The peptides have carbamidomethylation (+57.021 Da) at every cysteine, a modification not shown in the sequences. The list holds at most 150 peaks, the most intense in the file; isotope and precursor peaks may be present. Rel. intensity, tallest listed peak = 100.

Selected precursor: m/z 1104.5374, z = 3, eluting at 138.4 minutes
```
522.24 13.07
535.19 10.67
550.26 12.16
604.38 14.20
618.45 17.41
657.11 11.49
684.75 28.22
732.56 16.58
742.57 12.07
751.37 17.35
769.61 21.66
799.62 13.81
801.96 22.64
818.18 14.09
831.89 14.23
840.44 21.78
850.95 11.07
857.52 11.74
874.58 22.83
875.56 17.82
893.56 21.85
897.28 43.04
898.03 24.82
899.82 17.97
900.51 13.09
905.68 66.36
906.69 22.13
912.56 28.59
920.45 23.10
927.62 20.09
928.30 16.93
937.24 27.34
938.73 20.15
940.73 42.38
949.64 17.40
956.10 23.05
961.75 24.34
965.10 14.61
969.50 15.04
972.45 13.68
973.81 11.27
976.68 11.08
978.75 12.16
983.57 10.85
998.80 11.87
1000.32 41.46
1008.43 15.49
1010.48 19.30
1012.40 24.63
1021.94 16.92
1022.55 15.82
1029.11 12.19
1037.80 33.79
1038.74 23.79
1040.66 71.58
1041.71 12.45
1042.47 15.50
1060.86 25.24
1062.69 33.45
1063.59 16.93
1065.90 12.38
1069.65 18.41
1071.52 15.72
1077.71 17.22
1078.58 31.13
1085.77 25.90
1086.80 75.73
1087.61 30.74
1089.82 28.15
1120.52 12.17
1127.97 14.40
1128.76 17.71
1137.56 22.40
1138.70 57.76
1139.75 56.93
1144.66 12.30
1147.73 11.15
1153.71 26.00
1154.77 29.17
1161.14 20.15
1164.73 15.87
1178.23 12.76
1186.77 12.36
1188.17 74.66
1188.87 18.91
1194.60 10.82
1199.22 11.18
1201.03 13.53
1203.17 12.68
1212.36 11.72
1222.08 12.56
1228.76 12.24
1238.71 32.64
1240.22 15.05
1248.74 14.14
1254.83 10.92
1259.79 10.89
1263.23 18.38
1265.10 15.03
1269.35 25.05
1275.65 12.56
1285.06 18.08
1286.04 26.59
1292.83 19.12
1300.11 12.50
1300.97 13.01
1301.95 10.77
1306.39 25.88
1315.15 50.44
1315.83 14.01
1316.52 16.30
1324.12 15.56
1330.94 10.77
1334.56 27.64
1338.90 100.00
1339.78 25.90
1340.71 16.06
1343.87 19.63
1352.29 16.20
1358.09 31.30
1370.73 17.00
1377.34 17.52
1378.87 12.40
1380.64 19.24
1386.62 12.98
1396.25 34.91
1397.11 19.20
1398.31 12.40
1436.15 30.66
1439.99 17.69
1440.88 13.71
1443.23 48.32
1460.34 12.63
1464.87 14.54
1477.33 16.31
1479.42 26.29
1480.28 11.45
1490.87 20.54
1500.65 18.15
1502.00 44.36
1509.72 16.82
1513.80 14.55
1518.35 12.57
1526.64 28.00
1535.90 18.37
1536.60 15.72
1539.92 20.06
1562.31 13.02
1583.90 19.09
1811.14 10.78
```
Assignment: MYVQLSNTPEEFSGNIYGQIQDLNQSLSK(+8) [secure]
Mods: a heavy SILAC label on K29; Matched intensity: 19%; Bonds covered: 13 of 28; Protein: Biofilm operon icaADBC HTH-type negative transcriptional regulator IcaR (icaR, A6QKF4); Residues: 95-123; Measured neutral mass: 3310.590 Da; Order taken from the database: M1-N7, P9-E11, S13-G14, N15-I16, G18-Q19, D22-Q25, S28-K29
Identified fragments: 897.28 is b16-H2O²⁺; 912.56 is y8; 937.24 is y17²⁺; 1040.66 is y9; 1041.71 is y9 iso1; 1153.71 is y10; 1188.17 is y21²⁺; 1238.71 is y22²⁺; 1292.83 is b11; 1338.90 is y12; 1339.78 is y12 iso1; 1436.15 is b25²⁺; 1479.42 is b26²⁺; 1502.00 is y13; 1509.72 is y27²⁺ or b13-NH3; 1535.90 is b27²⁺; 1583.90 is b14

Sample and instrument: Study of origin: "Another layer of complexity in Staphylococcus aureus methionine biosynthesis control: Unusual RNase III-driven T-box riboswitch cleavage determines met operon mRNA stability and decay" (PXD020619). Sample organism: Staphylococcus aureus subsp. aureus str. Newman. The proteins were cleaved with trypsin. Fragmentation by CID. Low-resolution MS/MS; allow 0.5 m/z on fragment masses.